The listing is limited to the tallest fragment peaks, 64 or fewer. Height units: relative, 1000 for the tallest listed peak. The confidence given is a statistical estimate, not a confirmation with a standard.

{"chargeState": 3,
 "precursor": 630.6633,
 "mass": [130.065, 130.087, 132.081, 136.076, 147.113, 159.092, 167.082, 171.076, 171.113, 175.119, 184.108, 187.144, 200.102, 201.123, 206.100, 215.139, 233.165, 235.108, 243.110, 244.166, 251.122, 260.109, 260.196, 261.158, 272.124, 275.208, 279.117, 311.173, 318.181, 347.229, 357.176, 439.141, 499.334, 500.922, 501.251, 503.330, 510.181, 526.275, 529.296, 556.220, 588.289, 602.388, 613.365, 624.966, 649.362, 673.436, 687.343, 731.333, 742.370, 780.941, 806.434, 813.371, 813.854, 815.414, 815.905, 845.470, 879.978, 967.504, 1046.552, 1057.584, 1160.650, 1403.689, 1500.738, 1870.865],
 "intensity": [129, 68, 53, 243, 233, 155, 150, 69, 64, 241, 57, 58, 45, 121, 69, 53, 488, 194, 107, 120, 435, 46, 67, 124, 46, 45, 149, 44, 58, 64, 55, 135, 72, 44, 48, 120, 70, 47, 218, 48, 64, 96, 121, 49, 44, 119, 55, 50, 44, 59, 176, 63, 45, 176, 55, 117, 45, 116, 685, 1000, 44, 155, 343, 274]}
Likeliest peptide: MFVQSHTTIQDGVVSLK (0.99)
Formula: C83H136N22O26S
Theoretical neutral mass: 1888.9717 Da
Share of listed intensity explained: 20%
Source protein: Dipeptidyl peptidase 3 (dpp3, A7RZW4)
Observed mass: 1888.968 Da
Stretches of unproven order: V3-S5, T7-I9, Q10-D11, G12-V14
Annotated peaks: 147.113 is y1 +K, 260.196 is y2 +L, 347.229 is y3 +S, 602.388 is y6 +GVV, 845.470 is y8 +QD, 1160.650 is y11 +TTI, 649.362 is y12(2+) +H, 806.434 is y15(2+) +VQS, 879.978 is y16(2+) +F, 279.117 is b2 +MF, 815.905 is b15(2+), 130.087 is y1-NH3, 215.139 is y4-NH3(2+), 813.371 is b7-H2O, 251.122 is a2

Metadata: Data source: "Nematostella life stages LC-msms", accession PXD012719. The sample analysed here came from Nematostella vectensis. Enzyme used for proteolysis: trypsin. Instrument | Q Exactive. Peaks come from MaxQuant's processed lists, in which most multiply charged fragments are given as 1+.